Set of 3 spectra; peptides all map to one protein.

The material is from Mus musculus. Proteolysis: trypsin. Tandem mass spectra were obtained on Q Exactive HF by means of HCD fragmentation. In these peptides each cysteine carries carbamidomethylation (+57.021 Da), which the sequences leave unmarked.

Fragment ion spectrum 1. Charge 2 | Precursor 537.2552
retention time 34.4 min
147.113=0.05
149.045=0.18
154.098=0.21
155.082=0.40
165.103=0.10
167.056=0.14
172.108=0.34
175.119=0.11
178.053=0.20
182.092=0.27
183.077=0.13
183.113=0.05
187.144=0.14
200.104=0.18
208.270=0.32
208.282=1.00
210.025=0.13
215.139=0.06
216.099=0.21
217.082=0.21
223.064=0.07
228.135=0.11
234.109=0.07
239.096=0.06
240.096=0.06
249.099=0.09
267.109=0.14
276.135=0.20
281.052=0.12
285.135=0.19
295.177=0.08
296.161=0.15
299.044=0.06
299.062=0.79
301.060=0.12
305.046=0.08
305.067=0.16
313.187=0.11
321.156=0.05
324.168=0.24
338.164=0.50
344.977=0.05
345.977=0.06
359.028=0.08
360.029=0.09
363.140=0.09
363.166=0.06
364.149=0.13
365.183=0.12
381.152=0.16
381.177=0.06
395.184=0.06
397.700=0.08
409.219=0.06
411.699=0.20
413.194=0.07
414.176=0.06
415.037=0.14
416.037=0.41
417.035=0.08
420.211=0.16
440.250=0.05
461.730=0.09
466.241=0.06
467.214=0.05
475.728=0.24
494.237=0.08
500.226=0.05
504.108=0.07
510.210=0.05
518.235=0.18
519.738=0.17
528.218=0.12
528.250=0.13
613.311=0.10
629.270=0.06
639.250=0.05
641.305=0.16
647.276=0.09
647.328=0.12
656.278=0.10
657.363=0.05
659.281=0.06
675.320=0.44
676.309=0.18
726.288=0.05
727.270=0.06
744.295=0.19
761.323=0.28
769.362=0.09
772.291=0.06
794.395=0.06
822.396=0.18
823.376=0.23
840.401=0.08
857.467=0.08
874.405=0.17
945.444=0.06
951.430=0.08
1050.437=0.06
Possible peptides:
1. QALNEHFQS - high
Peak assignments: 172.108: a2, 182.092: b2-H2O, 183.077: b2-NH3, 200.104: b2, 216.099: y2-H2O, 217.082: y2-NH3, 234.109: y2, 295.177: b3-H2O, 296.161: b3-NH3, 313.187: b3, 338.164: b6-H2O(2+), 363.140: internal-NEH-H2O, 363.166: y3-H2O, 364.149: y3-NH3, 381.152: internal-NEH, 381.177: y3, 409.219: b4-H2O, 411.699: b7-H2O(2+), 413.194: internal-HFQ, 414.176: internal-EHF, 475.728: b8-H2O(2+), 494.237: internal-LNEH, 500.226: y4-H2O, 518.235: y4, 528.218: internal-NEHF, 528.250: precursor-H2O(2+), 629.270: y5-H2O, 647.276: y5, 675.320: b6-H2O, 676.309: b6-NH3, 744.295: y6-NH3, 761.323: y6, 822.396: b7-H2O, 823.376: b7-NH3, 840.401: b7, 874.405: y7, 945.444: y8, 951.430: b8-NH3

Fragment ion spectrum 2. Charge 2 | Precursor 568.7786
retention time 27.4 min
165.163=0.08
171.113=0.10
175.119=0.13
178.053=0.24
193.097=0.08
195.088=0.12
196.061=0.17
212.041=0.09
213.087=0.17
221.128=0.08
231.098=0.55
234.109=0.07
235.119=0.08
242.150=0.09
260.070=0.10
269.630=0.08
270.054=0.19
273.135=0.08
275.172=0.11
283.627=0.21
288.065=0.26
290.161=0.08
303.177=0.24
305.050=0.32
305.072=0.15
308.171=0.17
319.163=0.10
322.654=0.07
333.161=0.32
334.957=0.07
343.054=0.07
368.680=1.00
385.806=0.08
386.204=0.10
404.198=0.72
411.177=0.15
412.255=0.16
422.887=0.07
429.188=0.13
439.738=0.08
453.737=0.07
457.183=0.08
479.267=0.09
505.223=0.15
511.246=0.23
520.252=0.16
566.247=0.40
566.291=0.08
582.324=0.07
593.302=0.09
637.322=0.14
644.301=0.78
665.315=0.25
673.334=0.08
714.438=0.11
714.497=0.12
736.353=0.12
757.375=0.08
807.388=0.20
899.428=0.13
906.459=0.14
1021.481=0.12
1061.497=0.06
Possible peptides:
1. HYQHVAAVDP - high
Peak assignments: 171.113: internal-VA, 213.087: y2-H2O, 231.098: y2, 242.150: internal-VAA, 273.135: a2, 308.171: internal-HVA, 333.161: b5(2+), 368.680: b6(2+), 404.198: b7(2+), 411.177: b3-H2O, 429.188: b3, 453.737: b8(2+), 511.246: b9(2+), 566.247: b4, 637.322: a5, 665.315: b5, 736.353: b6, 807.388: b7, 906.459: b8, 1021.481: b9

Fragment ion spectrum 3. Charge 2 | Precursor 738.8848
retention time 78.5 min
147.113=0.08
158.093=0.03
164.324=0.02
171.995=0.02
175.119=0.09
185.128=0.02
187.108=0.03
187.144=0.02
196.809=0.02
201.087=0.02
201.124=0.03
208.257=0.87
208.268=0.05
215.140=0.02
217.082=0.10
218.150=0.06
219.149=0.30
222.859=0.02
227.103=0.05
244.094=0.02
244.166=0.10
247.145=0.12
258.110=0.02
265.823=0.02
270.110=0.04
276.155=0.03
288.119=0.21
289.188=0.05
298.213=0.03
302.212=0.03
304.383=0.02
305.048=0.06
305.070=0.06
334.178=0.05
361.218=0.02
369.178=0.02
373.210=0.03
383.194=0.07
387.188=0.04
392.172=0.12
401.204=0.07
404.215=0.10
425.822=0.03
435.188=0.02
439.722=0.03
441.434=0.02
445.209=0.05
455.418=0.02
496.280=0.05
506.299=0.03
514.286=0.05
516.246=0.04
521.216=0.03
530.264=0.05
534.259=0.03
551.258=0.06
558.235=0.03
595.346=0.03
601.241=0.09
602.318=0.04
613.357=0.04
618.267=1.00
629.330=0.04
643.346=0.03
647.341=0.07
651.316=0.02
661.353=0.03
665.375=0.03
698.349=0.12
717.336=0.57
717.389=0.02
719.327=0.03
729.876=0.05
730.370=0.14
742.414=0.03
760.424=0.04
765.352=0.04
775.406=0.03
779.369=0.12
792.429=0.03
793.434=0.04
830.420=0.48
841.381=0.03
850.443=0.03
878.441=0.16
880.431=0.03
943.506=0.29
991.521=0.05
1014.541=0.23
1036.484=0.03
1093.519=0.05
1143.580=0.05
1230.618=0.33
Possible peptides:
1. FVSEALLVPEGCR - high
Peak assignments: 158.093: y1-NH3, 175.119: y1, 185.128: internal-AL, 187.108: internal-VS, 201.087: internal-EA, 217.082: internal-SE, 219.149: a2, 227.103: internal-PE, 247.145: b2, 270.110: internal-SEA-H2O, 288.119: internal-SEA, 298.213: internal-ALL, 334.178: b3, 383.194: internal-VPEG, 387.188: internal-VSEA, 392.172: y3, 401.204: internal-SEAL, 445.209: b4-H2O, 516.246: b5-H2O, 521.216: y4, 534.259: b5, 601.241: y5-NH3, 618.267: y5, 629.330: b6-H2O, 647.341: b6, 717.336: y6, 729.876: precursor-H2O(2+), 730.370: precursor-NH3(2+), 742.414: b7-H2O, 760.424: b7, 830.420: y7, 943.506: y8, 1014.541: y9, 1143.580: y10, 1230.618: y11

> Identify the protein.
Amyloid beta precursor like protein 1 (Aplp1, Q03157).

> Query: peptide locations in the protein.
FVSEALLVPEGCR (145-157), QALNEHFQS (352-360), HYQHVAAVDP (434-443).

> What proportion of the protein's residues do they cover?
They cover 32 of 654 residues (5%).